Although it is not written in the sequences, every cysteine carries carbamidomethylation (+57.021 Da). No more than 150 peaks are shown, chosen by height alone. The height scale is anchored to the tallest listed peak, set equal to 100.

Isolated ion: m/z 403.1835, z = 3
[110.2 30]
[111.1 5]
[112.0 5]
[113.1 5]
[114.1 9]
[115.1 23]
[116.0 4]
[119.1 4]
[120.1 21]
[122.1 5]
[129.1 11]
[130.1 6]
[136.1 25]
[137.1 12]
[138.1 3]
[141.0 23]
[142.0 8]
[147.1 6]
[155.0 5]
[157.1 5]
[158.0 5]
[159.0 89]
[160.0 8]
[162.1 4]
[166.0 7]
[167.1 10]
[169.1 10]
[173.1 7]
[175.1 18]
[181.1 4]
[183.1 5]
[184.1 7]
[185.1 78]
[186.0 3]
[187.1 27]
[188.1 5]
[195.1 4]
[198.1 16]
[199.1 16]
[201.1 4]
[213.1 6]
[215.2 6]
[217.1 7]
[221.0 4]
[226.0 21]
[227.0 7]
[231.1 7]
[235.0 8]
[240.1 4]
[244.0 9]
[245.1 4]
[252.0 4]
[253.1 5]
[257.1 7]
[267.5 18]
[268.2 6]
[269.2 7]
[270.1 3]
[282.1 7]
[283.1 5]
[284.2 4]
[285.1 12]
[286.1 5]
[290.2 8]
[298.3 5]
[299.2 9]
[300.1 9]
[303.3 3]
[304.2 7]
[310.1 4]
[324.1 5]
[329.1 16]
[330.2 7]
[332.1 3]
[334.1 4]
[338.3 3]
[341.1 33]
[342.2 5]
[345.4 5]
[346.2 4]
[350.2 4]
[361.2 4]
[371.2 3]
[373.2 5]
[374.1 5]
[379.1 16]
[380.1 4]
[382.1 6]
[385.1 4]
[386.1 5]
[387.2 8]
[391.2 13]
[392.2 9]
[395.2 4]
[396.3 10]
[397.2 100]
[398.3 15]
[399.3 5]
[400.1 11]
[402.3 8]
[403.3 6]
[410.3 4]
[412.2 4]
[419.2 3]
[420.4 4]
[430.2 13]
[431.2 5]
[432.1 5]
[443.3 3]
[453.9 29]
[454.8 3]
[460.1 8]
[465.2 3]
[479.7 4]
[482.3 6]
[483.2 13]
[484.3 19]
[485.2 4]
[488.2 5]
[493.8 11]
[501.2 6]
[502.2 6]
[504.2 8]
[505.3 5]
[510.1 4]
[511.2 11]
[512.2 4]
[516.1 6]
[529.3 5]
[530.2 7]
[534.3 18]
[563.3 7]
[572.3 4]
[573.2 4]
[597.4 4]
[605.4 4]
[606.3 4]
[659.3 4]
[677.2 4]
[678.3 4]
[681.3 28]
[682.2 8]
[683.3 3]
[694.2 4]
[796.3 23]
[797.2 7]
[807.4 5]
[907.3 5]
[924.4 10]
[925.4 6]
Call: DAPQDFHPDR[+10.0083]
How sure: 99%
Formula: C45[13C]6H72N12[15N]4O18; Monoisotopic mass: 1206.5293 Da; Matched intensity: 38%; Bond coverage: 8 of 9; Protein match: Filamin-A (FLNA, P21333); Location: 665-674; Order not fixed by the main ion series: D1-A2
Annotation: 185.1 y_1+, 300.1 y_2+, 397.2 y_3+, 199.1 y_3++, 534.3 y_4+, 681.3 y_5+, 341.1 y_5++, 796.3 y_6+, 924.4 y_7+, 511.2 y_8++, 187.1 b_2+, 412.2 b_4+, 167.1 y_1-H2O+, 169.1 b_2-H2O+, 159.0 a_2+, 110.2 immonium H, 120.1 immonium F, 398.3 y_3+ M+1, 682.2 y_5+ M+1, 797.2 y_6+ M+1, 925.4 y_7+ M+1

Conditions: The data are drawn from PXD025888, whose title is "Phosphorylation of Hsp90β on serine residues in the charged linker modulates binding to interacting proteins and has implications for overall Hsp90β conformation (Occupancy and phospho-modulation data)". Sample organism: Homo sapiens. Instrument: Orbitrap Fusion. The fragment scans are low resolution (about ±0.5 m/z).